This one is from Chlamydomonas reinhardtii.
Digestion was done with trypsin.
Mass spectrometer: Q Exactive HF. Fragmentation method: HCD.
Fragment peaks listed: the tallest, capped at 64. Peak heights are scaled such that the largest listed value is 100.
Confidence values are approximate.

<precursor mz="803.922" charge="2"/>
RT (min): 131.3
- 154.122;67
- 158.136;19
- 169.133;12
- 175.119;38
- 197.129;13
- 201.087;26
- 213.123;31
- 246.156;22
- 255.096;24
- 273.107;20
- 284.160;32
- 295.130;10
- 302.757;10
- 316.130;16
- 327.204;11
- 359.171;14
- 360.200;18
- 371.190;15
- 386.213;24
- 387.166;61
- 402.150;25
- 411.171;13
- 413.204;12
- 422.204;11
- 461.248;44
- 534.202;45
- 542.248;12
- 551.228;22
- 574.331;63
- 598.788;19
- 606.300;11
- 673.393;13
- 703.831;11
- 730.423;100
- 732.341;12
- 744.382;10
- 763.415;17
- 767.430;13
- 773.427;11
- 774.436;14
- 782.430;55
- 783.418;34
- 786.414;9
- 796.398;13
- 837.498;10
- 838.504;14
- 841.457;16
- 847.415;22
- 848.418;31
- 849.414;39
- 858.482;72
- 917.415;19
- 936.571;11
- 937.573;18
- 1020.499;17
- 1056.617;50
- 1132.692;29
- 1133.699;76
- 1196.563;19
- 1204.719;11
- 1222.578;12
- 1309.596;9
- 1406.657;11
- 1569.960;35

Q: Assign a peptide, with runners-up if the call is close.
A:
* QGFAM(ox)K(but)QGVLTNAR, probability 0.90

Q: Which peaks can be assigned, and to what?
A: 175.119 y1, 246.156 y2, 360.200 y3, 461.248 y4, 574.331 y5, 730.423 y7, 858.482 y8, 1056.617 y9, 551.228 b5, 841.457 y8-17, 316.130 b3-17, 387.166 b4-17, 534.202 b5-17, 732.341 b6-17, 917.415 b8-17

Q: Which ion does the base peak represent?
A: The ion observed at m/z 730.423 is y7. It represents the last 7 residues (GVLTNAR), charge 1+.